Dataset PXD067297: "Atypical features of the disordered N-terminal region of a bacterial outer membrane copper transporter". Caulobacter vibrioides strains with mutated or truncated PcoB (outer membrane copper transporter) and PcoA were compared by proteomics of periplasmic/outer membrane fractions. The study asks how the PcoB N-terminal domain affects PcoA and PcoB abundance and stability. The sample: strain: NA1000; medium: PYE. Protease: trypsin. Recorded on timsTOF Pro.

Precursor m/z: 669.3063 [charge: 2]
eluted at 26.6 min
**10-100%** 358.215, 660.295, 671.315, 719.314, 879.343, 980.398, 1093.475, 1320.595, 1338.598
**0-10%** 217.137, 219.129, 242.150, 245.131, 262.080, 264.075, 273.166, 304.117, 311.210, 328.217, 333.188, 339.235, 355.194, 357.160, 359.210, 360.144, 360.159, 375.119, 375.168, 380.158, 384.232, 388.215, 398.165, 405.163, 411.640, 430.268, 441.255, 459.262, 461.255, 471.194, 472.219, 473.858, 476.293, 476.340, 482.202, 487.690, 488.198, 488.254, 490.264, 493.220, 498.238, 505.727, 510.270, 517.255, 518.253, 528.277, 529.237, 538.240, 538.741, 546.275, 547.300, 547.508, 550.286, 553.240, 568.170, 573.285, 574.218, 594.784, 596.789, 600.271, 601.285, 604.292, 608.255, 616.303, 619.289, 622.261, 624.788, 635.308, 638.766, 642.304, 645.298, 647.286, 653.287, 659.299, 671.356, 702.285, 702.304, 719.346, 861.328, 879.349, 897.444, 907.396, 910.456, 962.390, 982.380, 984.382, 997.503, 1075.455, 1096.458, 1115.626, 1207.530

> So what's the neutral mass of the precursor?
The neutral mass is 1336.598 Da, from (m/z − 1.00728) × 2.

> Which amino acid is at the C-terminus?
That is arginine (R).

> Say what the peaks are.
719.314	y6
1093.475	y9
879.343	y7
980.398	y8
358.215	b3
660.295	precursor-H2O 2+
245.131	b2
601.285	b5-H2O
619.289	b5
217.137	a2
357.160	int(LTC(cam)-H2O)
459.262	b4
375.168	int(LTC(cam))
538.741	y9-H2O 2+ iso1
493.220	y4
441.255	b4-H2O
538.240	y9-H2O 2+
622.261	y5
861.328	y7-H2O
594.784	y10-H2O 2+
962.390	y8-H2O
333.188	y3
488.254	int(ILTC(cam))
1075.455	y9-H2O
702.285	y6-NH3
360.159	y6 2+
472.219	int(LTC(cam)P)

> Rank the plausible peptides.
MILTC(cam)PEC(cam)ASR, firm, 99%

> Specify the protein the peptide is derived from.
Zinc-finger pilus regulatory protein ZitP (zitP, A0A0H3CAB7), residues 9 to 19.

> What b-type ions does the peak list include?
b2, b3, b4 and b5.